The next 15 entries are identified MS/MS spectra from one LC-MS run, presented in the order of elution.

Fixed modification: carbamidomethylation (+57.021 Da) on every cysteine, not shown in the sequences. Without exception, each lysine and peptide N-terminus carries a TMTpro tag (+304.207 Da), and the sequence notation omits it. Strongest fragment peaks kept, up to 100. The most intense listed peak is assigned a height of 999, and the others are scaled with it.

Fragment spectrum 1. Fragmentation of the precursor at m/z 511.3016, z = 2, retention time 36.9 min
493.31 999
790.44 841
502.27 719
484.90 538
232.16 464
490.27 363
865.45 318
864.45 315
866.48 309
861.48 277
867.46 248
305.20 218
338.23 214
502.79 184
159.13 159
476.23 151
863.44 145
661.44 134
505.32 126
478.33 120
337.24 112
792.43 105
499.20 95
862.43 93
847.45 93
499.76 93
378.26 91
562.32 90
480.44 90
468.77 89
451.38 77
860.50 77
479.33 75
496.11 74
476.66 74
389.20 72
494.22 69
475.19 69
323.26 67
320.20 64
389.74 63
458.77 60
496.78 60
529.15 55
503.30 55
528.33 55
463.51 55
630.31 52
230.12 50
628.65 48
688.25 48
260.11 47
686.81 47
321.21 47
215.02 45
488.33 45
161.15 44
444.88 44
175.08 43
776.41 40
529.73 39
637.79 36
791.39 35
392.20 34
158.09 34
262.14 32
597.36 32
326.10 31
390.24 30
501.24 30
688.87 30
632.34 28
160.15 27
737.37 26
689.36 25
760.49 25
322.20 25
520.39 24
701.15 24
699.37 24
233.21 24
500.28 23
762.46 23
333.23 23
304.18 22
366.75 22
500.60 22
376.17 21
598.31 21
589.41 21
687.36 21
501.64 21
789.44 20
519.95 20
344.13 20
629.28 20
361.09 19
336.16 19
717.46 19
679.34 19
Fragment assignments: 175.08 [y1], 232.16 [y2], 361.09 [y3], 630.31 [y6], 392.20 [b1], 562.32 [b3], 661.44 [b4], 790.44 [b5], 847.45 [b6], 158.09 [y1-17], 502.27 [precursor-18^2], 791.39 [b5+i]
Ranked matches: {"SAVVEGR": "probable"}
Modified residues: only the fixed ones | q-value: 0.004

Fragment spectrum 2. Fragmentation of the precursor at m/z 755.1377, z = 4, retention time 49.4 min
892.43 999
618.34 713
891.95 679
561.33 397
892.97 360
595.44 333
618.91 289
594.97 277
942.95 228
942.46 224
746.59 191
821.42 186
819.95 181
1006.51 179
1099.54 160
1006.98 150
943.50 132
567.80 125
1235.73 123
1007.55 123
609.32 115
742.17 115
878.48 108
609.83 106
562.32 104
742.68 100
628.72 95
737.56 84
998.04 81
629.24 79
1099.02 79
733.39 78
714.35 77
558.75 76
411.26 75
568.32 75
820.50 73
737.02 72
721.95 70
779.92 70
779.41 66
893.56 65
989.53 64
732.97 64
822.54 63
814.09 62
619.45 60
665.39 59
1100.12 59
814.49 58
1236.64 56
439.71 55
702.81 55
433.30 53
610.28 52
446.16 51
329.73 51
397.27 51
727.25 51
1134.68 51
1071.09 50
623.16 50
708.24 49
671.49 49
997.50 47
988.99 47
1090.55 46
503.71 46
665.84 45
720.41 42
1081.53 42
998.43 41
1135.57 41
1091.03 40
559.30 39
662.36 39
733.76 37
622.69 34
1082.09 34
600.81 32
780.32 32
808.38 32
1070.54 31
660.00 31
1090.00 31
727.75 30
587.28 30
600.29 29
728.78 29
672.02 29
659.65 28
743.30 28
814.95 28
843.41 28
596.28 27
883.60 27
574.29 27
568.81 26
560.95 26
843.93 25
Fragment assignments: 662.36 [y6], 779.41 [y14^2], 843.41 [y15^2], 892.43 [y16^2], 595.44 [y16^3], 628.72 [y17^3], 1006.98 [y18^2], 1070.54 [y19^2], 1099.02 [y20^2], 819.95 [y22^3], 433.30 [b1], 561.33 [b2], 821.42 [b4], 878.48 [b5], 1134.68 [b7], 567.80 [b7^2], 1235.73 [b8], 618.34 [b8^2], 989.53 [b6-17], 942.46 [y17^2 or b14-18^2], 562.32 [b2+i], 822.54 [b4+i], 1135.57 [b7+i], 1236.64 [b8+i]
Ranked matches: {"QQPYGQQTPQGQQQPYGHPPVPPR": "secure"}
Modified residues: only the fixed ones | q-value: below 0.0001 | Organism: Streptomyces formicae

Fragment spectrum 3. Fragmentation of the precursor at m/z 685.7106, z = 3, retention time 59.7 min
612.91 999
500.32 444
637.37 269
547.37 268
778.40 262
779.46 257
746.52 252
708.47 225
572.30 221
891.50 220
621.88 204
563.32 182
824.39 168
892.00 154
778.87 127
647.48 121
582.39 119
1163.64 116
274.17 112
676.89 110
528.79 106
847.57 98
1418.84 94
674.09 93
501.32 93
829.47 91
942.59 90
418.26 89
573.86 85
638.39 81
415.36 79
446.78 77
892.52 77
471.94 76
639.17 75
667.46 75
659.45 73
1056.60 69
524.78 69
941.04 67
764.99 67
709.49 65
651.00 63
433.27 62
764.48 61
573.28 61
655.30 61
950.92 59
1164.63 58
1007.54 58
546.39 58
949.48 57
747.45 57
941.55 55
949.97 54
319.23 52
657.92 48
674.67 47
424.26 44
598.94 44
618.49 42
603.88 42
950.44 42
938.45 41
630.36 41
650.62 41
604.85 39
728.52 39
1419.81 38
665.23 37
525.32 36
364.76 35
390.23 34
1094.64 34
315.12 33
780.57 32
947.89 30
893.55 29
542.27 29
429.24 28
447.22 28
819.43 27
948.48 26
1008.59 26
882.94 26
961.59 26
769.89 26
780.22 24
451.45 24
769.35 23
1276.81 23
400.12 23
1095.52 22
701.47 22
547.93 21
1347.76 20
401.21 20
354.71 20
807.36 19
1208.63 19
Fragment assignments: 274.17 [y2], 500.32 [y4], 637.37 [y5], 319.23 [y5^2], 708.47 [y6], 779.46 [y7], 446.78 [y8^2], 1007.54 [y9], 1094.64 [y10], 547.93 [y10^2], 1208.63 [y11], 819.43 [y16^2], 418.26 [b1], 546.39 [b3], 647.48 [b4], 746.52 [b5], 847.57 [b6], 961.59 [b7], 1163.64 [b9], 582.39 [b9^2], 1276.81 [b10], 1347.76 [b11], 1418.84 [b12], 778.40 [b13^2], 891.50 [b15^2], 941.04 [b16^2], 728.52 [b5-18], 829.47 [b6-18], 501.32 [y4+i], 638.39 [y5+i], 709.49 [y6+i], 747.45 [b5+i], 1008.59 [y9+i], 1095.52 [y10+i], 1164.63 [b9+i], 1419.81 [b12+i]
Ranked matches: {"IGATVTNSDLAAHPEVR": "secure"}
Modified residues: only the fixed ones | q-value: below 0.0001 | Organism: Streptomyces formicae

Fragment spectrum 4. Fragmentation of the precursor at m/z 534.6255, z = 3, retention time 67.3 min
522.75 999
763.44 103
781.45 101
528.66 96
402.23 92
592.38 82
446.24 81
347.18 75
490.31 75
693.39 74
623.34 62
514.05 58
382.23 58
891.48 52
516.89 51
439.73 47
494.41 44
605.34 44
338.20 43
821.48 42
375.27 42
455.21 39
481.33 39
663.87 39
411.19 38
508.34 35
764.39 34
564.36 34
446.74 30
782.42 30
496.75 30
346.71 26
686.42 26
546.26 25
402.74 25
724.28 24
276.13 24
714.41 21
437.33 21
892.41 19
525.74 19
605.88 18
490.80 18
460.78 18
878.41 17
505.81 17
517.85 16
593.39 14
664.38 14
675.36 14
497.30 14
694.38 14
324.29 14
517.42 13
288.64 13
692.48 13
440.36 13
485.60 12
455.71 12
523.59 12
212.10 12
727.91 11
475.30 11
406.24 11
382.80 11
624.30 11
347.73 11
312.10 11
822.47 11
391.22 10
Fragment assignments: 276.13 [y2], 375.27 [y3], 623.34 [y5], 781.45 [y7], 455.21 [y8^2], 592.38 [b2], 693.39 [b3], 821.48 [b4], 439.73 [b5^2], 490.31 [b6^2], 663.87 [b9^2], 714.41 [b10^2], 763.44 [y7-18], 891.48 [y8-18], 446.24 [y8-18^2], 481.33 [b6-18^2], 564.36 [a2], 528.66 [precursor-18^3], 593.39 [b2+i], 624.30 [y5+i], 694.38 [b3+i], 782.42 [y7+i], 822.47 [b4+i], 892.41 [y8-18+i]
Ranked matches: {"TWTQGTTFVTR": "secure"}
Modified residues: only the fixed ones | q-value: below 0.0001 | Organism: Streptomyces formicae

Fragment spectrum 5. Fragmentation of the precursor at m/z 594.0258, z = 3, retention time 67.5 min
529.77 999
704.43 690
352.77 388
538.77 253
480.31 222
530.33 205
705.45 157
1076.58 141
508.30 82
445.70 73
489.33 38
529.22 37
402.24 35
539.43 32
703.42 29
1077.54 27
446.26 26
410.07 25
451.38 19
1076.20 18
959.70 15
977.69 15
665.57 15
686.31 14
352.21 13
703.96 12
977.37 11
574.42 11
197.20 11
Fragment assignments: 508.30 [y2], 704.43 [y4], 352.77 [y4^2], 402.24 [y5^2], 489.33 [b7^2], 1076.58 [b8], 538.77 [b8^2], 480.31 [b7-18^2], 529.77 [b8-18^2], 705.45 [y4+i], 1077.54 [b8+i]
Ranked matches: {"FAPQAASVPVGK": "probable"}
Modified residues: only the fixed ones | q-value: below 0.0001 | Organism: Streptomyces formicae

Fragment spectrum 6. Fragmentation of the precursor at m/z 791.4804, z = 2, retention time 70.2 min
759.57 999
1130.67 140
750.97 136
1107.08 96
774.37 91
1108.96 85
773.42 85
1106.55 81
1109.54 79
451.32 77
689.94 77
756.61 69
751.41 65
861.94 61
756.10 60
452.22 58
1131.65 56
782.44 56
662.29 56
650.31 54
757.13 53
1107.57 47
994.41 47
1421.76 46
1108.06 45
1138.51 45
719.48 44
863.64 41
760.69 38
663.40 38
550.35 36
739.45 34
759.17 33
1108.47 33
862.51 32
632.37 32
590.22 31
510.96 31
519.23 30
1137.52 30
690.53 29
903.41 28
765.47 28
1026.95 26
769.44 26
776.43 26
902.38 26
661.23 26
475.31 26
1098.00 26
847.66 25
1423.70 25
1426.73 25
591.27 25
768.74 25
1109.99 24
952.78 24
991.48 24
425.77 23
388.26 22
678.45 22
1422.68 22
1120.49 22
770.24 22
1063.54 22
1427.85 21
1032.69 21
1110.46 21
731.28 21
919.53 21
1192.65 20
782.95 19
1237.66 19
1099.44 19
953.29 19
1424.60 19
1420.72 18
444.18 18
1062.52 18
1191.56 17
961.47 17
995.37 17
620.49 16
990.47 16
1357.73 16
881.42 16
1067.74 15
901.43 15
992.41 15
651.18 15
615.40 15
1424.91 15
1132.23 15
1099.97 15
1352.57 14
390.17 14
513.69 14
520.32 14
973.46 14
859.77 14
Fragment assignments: 451.32 [y1], 550.35 [y2], 863.64 [y5], 1130.67 [y8], 719.48 [b4], 919.53 [b6], 1032.69 [b7], 774.37 [y4-18], 773.42 [b5-17]
Ranked matches: {"M(+15.99)PAVAELVK": "probable"}
Modified residues: oxidation on M1 | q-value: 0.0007 | Organism: Streptomyces formicae

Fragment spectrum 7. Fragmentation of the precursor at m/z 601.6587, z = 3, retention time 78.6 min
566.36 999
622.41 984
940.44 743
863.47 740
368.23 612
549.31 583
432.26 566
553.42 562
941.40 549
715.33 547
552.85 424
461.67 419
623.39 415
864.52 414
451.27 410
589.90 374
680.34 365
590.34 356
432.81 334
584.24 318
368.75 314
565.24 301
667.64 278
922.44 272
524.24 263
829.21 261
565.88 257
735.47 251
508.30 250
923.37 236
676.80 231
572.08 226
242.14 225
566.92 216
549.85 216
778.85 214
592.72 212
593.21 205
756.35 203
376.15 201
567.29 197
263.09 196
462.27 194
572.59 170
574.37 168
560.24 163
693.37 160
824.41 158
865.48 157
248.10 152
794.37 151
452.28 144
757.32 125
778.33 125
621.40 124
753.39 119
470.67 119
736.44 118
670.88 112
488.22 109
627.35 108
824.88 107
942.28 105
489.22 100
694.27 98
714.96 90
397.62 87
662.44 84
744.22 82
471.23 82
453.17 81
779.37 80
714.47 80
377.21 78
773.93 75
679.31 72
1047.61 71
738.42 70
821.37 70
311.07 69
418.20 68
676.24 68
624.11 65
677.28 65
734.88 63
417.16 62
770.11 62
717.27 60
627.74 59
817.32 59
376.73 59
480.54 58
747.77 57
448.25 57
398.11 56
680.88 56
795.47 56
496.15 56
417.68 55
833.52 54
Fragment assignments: 248.10 [y3], 376.15 [y4], 756.35 [y8], 940.44 [y10], 622.41 [b3], 735.47 [b4], 863.47 [b5], 1047.61 [b7], 524.24 [b7^2], 621.40 [b9^2], 714.47 [b11^2], 829.21 [b13^2], 488.22 [y5-17], 623.39 [b3+i], 736.44 [b4+i], 757.32 [y8+i], 864.52 [b5+i], 941.40 [y10+i]
Ranked matches: {"FAVLQPSPPGEQTGA": "secure"}
Modified residues: only the fixed ones | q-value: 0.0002 | Organism: Streptomyces formicae

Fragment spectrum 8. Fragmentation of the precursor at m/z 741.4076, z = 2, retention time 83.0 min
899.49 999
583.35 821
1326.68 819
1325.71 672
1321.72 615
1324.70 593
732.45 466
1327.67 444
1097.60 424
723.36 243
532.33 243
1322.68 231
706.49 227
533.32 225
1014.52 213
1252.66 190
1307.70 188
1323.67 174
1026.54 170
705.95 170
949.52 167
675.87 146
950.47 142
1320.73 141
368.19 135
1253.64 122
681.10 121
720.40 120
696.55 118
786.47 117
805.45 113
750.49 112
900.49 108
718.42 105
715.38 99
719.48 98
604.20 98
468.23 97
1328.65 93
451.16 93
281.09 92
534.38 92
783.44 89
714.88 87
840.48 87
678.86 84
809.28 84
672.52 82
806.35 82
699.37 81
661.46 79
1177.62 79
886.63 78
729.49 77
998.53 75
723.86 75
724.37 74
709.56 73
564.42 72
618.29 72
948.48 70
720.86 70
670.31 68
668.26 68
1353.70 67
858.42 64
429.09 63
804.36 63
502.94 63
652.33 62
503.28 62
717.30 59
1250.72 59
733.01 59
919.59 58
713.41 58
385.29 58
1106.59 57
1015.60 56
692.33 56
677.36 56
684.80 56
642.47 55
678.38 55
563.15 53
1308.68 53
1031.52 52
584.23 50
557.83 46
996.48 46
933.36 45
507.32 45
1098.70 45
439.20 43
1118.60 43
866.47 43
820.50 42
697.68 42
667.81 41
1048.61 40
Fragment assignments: 385.29 [y3], 642.47 [y5], 699.37 [y6], 786.47 [y7], 899.49 [y8], 1014.52 [y9], 468.23 [b1], 583.35 [b2], 783.44 [b4], 840.48 [b5], 1026.54 [b6], 1097.60 [b7], 1307.70 [b9], 368.19 [y3-17], 439.20 [y4-17], 996.48 [y9-18], 998.53 [a6], 732.45 [precursor-18^2], 584.23 [b2+i], 900.49 [y8+i], 1015.60 [y9+i], 1098.70 [b7+i], 1308.68 [b9+i]
Ranked matches: {"YDLSGWAPLR": "secure"}
Modified residues: only the fixed ones | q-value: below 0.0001 | Organism: Streptomyces formicae

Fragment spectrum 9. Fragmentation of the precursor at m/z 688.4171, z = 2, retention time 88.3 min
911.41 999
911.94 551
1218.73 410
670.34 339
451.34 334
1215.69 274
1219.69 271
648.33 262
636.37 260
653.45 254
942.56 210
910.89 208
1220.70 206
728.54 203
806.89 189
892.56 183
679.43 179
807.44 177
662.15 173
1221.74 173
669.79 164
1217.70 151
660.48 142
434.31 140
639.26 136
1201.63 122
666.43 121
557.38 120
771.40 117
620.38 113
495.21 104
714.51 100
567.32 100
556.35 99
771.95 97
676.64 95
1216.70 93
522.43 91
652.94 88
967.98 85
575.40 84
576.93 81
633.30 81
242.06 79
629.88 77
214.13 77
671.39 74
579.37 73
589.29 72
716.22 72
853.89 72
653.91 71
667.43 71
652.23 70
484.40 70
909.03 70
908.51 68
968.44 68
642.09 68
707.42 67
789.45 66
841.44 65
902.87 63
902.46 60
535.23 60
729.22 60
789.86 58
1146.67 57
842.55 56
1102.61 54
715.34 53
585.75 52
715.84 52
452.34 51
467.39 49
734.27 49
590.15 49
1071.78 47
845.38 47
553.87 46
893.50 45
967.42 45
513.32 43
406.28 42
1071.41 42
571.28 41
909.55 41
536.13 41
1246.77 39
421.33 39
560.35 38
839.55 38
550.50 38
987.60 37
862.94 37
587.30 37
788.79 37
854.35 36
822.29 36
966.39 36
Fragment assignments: 484.40 [y4], 728.54 [y6], 421.33 [y7^2], 942.56 [y8], 434.31 [b1], 648.33 [b3], 892.56 [b5], 1102.61 [b7], 1201.63 [b8], 467.39 [y4-17], 406.28 [a1], 620.38 [a3], 679.43 [precursor-18^2], 893.50 [b5+i]
Ranked matches: {"ETLPFPLVR": "probable"}
Modified residues: only the fixed ones | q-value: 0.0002 | Organism: Streptomyces formicae

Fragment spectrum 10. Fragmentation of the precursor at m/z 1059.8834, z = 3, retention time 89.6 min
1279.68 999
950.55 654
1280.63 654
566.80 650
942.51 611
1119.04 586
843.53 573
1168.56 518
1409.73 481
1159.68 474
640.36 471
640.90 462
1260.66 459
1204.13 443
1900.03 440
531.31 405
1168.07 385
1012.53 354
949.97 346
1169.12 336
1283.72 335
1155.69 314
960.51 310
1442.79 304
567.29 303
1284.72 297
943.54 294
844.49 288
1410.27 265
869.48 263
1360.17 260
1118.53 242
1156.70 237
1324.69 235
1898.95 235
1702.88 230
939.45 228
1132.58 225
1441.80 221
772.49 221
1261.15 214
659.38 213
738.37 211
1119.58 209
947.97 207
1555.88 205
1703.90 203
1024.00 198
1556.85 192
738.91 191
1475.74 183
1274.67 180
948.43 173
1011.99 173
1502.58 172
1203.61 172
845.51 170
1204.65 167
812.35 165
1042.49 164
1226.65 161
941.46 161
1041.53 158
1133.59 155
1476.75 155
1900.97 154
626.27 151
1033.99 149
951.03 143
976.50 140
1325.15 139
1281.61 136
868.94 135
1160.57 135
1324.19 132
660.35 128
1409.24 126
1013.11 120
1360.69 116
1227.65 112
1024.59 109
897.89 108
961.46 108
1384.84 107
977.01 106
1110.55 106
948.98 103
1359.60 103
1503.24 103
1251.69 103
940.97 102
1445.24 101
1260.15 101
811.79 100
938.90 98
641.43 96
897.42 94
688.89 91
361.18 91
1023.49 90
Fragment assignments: 361.18 [y3], 531.31 [y5], 659.38 [y6], 772.49 [y7], 843.53 [y8], 942.51 [y9], 1041.53 [y10], 1155.69 [y11], 1226.65 [y12], 1283.72 [y13], 1384.84 [y14], 1441.80 [y15], 1555.88 [y16], 1702.88 [y17], 1898.95 [y19], 949.97 [y19^2], 1023.49 [y20^2], 1132.58 [b9], 566.80 [b9^2], 1279.68 [b10], 640.36 [b10^2], 688.89 [b11^2], 1475.74 [b12], 738.37 [b12^2], 868.94 [b14^2], 897.42 [b15^2], 947.97 [b16^2], 976.50 [b17^2], 1011.99 [b18^2], 1119.04 [b20^2], 1168.56 [b21^2], 1203.61 [b22^2], 1260.15 [b23^2], 1324.19 [b24^2], 1409.73 [b26^2], 1445.24 [b27^2], 1502.58 [b28^2], 1024.59 [y10-17], 844.49 [y8+i], 943.54 [y9+i], 1133.59 [b9+i], 1156.70 [y11+i], 1227.65 [y12+i], 1280.63 [b10+i], 1284.72 [y13+i], 1476.75 [b12+i], 1556.85 [y16+i], 1703.90 [y17+i]
Ranked matches: {"GHFGASAEAFPVFNGTGANVVALQAVADR": "secure"}
Modified residues: only the fixed ones | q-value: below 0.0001 | Organism: Streptomyces formicae

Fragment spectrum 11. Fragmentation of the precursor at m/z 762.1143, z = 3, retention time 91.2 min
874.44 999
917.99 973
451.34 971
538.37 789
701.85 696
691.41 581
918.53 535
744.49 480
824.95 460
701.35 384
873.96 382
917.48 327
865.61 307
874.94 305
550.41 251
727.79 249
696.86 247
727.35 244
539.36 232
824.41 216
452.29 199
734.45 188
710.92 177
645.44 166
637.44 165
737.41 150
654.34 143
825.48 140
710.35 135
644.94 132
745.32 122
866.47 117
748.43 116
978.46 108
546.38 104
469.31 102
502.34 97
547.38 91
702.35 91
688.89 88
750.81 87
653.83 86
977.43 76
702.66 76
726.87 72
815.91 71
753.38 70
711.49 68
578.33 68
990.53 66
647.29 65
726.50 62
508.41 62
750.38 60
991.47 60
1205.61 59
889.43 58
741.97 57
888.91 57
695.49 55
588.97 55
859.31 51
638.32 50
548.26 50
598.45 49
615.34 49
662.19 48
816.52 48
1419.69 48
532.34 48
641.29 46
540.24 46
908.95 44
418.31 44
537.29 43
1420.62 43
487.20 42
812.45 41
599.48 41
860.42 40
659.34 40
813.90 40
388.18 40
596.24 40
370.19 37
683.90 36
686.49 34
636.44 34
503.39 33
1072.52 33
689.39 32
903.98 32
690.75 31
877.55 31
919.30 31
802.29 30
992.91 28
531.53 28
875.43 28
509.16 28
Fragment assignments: 451.34 [y1], 538.37 [y2], 637.44 [y3], 865.61 [y5], 978.46 [y6], 418.31 [b1], 877.55 [b6], 990.53 [b7], 1205.61 [b9], 654.34 [b10^2], 1419.69 [b11], 710.35 [b11^2], 824.95 [b13^2], 874.44 [b14^2], 917.99 [b15^2], 748.43 [y4-18], 744.49 [b5-18], 644.94 [b10-18^2], 701.35 [b11-18^2], 734.45 [a5], 452.29 [y1+i], 638.32 [y3+i], 745.32 [b5-18+i], 866.47 [y5+i], 1420.62 [b11+i]
Ranked matches: {"IGSSLDLSQTIVEVSK": "secure"}
Modified residues: only the fixed ones | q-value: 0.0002 | Organism: Streptomyces formicae

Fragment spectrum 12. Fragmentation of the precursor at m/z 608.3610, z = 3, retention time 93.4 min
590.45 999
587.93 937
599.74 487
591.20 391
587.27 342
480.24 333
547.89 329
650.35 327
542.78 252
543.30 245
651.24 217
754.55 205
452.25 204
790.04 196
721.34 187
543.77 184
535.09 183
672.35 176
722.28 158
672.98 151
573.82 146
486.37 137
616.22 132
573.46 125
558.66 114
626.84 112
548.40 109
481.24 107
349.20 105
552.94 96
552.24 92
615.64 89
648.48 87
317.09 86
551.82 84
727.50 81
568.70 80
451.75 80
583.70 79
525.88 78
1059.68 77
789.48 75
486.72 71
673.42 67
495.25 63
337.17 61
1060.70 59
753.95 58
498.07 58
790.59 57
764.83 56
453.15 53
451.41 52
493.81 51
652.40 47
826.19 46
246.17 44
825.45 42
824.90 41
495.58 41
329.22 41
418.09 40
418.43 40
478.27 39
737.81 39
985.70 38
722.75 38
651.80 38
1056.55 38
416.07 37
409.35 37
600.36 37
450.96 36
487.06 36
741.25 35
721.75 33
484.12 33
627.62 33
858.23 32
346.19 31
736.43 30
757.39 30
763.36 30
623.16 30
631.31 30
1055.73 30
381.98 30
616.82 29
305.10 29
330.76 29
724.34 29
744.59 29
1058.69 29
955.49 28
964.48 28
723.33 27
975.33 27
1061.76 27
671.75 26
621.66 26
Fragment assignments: 246.17 [y2], 317.09 [y3], 480.24 [y4], 650.35 [y6], 721.34 [y7], 552.24 [b9^2], 587.27 [b10^2], 672.35 [b12^2], 486.37 [b8-18^2], 542.78 [b9-18^2], 548.40 [a3], 481.24 [y4+i]
Ranked matches: {"AVTVVGASLAGLYAAR": "probable"}
Modified residues: only the fixed ones | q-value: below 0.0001 | Organism: Streptomyces formicae

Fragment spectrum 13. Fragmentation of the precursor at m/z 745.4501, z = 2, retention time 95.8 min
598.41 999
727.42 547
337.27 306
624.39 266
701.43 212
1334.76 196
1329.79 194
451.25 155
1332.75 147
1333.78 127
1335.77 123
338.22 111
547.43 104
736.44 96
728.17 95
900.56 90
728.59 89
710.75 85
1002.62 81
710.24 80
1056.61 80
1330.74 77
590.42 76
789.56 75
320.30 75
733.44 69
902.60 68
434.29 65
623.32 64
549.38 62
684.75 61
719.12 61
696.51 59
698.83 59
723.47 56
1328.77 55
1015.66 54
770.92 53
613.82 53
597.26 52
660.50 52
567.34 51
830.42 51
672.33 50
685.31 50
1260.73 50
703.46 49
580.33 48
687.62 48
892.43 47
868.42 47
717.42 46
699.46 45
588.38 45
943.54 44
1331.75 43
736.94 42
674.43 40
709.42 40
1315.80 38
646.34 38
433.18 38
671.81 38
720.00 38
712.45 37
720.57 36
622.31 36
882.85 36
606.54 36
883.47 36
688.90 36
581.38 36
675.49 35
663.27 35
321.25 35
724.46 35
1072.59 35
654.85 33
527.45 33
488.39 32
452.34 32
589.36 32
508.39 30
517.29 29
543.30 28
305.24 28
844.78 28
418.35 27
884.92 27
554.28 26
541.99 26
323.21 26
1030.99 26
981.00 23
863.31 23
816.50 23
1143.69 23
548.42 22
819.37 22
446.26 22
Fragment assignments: 588.38 [y5], 701.43 [y6], 830.42 [y7], 943.54 [y8], 1056.61 [y9], 434.29 [b1], 547.43 [b2], 660.50 [b3], 789.56 [b4], 902.60 [b5], 1015.66 [b6], 1143.69 [b7], 1315.80 [b9], 736.44 [precursor-18^2], 548.42 [b2+i]
Ranked matches: {"ELLELIQATR": "probable"}
Modified residues: only the fixed ones | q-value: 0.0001 | Organism: Streptomyces formicae

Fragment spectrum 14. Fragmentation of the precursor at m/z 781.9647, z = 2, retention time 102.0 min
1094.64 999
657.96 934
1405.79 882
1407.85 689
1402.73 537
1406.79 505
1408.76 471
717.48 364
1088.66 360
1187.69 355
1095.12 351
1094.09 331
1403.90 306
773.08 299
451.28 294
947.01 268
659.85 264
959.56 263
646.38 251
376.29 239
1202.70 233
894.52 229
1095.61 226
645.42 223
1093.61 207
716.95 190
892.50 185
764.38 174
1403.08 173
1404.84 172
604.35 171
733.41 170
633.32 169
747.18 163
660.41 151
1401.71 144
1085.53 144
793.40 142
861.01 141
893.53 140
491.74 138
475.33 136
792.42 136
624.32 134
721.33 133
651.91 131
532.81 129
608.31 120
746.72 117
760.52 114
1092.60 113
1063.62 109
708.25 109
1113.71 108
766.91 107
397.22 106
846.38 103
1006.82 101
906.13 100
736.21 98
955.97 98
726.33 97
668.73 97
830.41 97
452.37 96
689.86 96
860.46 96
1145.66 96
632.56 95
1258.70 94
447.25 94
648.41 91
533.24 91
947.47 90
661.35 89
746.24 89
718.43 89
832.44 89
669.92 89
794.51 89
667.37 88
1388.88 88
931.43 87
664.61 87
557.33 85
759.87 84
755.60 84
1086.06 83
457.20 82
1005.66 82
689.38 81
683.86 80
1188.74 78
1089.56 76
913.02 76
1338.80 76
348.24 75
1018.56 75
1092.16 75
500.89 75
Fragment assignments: 733.41 [y6], 846.38 [y7], 959.56 [y8], 1088.66 [y9], 1187.69 [y10], 376.29 [b1], 475.33 [b2], 604.35 [b3], 717.48 [b4], 1018.56 [b7], 1202.70 [b9], 1388.88 [b10], 1113.71 [b8-18], 348.24 [a1], 447.25 [a2], 689.38 [a4], 773.08 [precursor-18^2], 718.43 [b4+i], 1089.56 [y9+i], 1188.74 [y10+i]
Ranked matches: {"AVELITSLAWR": "probable"}
Modified residues: only the fixed ones | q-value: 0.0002 | Organism: Streptomyces formicae

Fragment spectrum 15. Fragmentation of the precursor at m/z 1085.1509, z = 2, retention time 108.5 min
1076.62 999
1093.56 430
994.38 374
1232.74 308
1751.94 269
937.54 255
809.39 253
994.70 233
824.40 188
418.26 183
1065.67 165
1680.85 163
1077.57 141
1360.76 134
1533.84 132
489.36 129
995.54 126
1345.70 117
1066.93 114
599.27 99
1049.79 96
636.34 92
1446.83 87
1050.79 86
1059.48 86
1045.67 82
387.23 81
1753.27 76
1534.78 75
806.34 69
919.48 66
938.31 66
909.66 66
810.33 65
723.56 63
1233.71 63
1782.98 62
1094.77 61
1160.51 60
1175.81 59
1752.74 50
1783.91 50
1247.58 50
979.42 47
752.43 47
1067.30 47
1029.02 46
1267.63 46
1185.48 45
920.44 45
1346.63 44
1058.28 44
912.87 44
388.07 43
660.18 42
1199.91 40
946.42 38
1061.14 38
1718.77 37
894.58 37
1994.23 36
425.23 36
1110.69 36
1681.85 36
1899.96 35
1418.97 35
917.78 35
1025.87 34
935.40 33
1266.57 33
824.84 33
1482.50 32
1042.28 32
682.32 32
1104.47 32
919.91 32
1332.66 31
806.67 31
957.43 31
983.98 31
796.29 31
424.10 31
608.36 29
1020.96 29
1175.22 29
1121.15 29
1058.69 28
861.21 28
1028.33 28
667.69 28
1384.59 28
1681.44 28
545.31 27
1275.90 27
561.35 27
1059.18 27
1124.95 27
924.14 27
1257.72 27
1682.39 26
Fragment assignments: 387.23 [y3], 599.27 [y5], 809.39 [y7], 1076.62 [y10], 1232.74 [y12], 1345.70 [y13], 1446.83 [y14], 1533.84 [y15], 1680.85 [y16], 1751.94 [y17], 418.26 [b1], 489.36 [b2], 636.34 [b3], 824.40 [b5], 937.54 [b6], 994.38 [b7], 1093.56 [b8], 1247.58 [b10], 1360.76 [b11], 1782.98 [b15], 1059.48 [y10-17], 806.34 [b5-18], 919.48 [b6-18], 608.36 [a3], 1065.67 [a8], 810.33 [y7+i], 1077.57 [y10+i], 1233.71 [y12+i], 1346.63 [y13+i], 1534.78 [y15+i], 1752.74 [y17+i], 1783.91 [b15+i]
Ranked matches: {"LAFSTLGVPGLPLPDVLR": "secure"}
Modified residues: only the fixed ones | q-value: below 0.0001 | Organism: Streptomyces formicae

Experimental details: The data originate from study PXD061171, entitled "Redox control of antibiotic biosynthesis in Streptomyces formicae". The sample is from Streptomyces formicae. Conditions of this sample: material: whole-cell biomass; medium: SFM agar; time: 5 days growth. Digested with trypsin. Which instrument and fragmentation? Orbitrap Eclipse and CID. MS2 resolution: low (0.5 m/z tolerance).